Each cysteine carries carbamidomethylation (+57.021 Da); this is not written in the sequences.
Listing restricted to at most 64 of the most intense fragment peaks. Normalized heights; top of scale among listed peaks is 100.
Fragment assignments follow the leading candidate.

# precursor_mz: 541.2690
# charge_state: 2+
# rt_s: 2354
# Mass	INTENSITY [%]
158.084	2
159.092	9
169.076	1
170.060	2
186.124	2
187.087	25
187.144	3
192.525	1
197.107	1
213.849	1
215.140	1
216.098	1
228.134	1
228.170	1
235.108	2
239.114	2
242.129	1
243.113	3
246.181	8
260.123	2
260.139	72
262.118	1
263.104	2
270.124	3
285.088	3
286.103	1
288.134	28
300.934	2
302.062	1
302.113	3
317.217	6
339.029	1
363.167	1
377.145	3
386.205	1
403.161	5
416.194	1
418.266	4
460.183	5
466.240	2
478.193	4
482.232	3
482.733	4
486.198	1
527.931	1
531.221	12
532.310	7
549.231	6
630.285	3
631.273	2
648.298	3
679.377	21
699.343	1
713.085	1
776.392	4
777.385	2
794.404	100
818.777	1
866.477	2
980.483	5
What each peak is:
  246.18 y2+ +VK
  317.22 y3+ +A
  418.27 y4+ +T
  532.31 y5+ +N
  679.38 y6+ +F
  794.40 y7+ +D
  980.48 y8+ +W
  288.13 b2+ +TW
  403.16 b3+ +D
  228.17 y2-H2O+
  776.39 y7-H2O+
  777.39 y7-NH3+
  482.23 y8-NH3++
  270.12 b2-H2O+
  260.14 a2+
  216.10 int(NT)
  235.11 int(DF-CO)
  262.12 int(FN)
  263.10 int(DF)
  302.11 int(WD)
  363.17 int(FNT)
  377.15 int(DFN)
  386.21 int(NTAV)
  478.19 int(DFNT)
  159.09 imm(W)
  482.73 y8-NH3++ iso1
Candidate sequences:
#1 TWDFNTAVK - very high, 99%
PTMs: none
Formula: C50H72N12O15
Precursor error: -0.5 ppm
Matched intensity: 75%
Cleavages seen: 7 of 8
Measured neutral mass: 1080.523 Da
Residues whose order the peaks leave open: V8-K9

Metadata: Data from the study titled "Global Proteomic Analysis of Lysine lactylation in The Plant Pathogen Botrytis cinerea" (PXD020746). Conditions of this sample: organism: Botrytis cinerea; strain: B05.10; material: mycelium; genotype: wild type; medium: YEPD; extract: anti-lactyllysine enriched tryptic peptides. Proteins were proteolysed with trypsin. The peptide ions were fragmented by HCD; the mass spectrometer was Q Exactive HF.